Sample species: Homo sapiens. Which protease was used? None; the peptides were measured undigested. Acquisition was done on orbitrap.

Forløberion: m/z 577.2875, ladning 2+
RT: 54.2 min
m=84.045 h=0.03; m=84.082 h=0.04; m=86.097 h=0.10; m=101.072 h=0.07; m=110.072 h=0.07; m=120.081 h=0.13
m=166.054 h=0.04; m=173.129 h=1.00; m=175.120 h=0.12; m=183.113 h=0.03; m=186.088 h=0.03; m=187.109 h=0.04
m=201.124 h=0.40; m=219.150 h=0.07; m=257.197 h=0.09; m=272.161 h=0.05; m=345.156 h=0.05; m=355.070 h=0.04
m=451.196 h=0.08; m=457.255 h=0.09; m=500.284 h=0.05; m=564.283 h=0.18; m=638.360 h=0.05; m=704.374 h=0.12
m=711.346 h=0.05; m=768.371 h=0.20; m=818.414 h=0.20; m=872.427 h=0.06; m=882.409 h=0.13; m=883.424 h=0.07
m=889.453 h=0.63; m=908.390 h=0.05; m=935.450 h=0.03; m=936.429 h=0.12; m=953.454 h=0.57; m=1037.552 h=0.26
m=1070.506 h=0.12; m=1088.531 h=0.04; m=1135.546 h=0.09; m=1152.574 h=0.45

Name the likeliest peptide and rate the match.
1) TVANGFLM(ox)ER: confident

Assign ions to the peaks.
* 84.045 = immonium E-H2O
* 86.097 = immonium L/I
* 120.081 = immonium F
* 173.129 = a2
* 175.120 = y1
* 183.113 = b2-H2O
* 186.088 = int(AN)
* 201.124 = b2
* 272.161 = b3
* 451.196 = y3
* 500.284 = y4-CH4SO
* 564.283 = y4
* 704.374 = y6-CH4SO
* 711.346 = y5
* 768.371 = y6
* 818.414 = y7-CH4SO
* 882.409 = y7
* 889.453 = y8-CH4SO
* 935.450 = y8-H2O
* 936.429 = y8-NH3
* 953.454 = y8

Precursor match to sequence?
That is an error of +0.6 ppm, since the calculated m/z is 577.2871.